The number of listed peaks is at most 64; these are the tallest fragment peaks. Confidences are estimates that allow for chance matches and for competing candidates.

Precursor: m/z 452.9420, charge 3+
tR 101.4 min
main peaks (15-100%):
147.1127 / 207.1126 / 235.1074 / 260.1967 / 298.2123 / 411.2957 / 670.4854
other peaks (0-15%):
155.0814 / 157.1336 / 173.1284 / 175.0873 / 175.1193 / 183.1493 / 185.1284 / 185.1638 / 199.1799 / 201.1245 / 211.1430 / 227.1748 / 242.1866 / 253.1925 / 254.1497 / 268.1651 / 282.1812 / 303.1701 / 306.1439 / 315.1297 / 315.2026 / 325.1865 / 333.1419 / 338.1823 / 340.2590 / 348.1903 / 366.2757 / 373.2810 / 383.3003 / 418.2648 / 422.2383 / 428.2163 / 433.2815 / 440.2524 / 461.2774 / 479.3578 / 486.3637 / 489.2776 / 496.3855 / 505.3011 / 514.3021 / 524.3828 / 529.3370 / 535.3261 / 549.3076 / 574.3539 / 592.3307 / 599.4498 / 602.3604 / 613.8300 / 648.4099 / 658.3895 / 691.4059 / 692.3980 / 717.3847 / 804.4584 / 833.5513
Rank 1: GPIATILVSSGTLK (0.90)
Theoretical neutral mass: 1355.8024 Da
Mass error: +1.3 ppm
Intensity explained: 14%
Cleavages seen: 8 of 13
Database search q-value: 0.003
From protein: Translation initiation factor IF-2 (infB, Q1LLR6)
Residues: 669-682
Taxon: Cupriavidus metallidurans
Neutral mass: 1355.804 Da
Residues whose order the peaks leave open: G1-P2, A4-T5, I6-V8, G11-T12
Assigned peaks: 260.1967 y(2); 147.1127 y(1); 592.3307 y(6); 242.1866 y(2)-H2O; 535.3261 b(6)-H2O; 505.3011 y(5); 155.0814 b(2); 418.2648 y(4); 648.4099 b(7)-H2O; 422.2383 b(5)-H2O; 268.1651 b(3); 440.2524 b(5); 201.1245 y(4)-NH3++
Likely interfering peptide: AYALLLLK, 2+, precursor 452.80. Ions: 235.1074 b(2); 306.1439 b(3); 373.2810 y(3); 486.3637 y(4); 599.4498 y(5); 670.4854 y(6); 833.5513 y(7)

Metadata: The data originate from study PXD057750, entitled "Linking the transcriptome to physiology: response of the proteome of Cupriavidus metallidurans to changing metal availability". This sample is of Cupriavidus metallidurans CH34 origin. Peptides were generated by digestion with trypsin. Fragmentation by HCD; spectra measured on Orbitrap Exploris 480.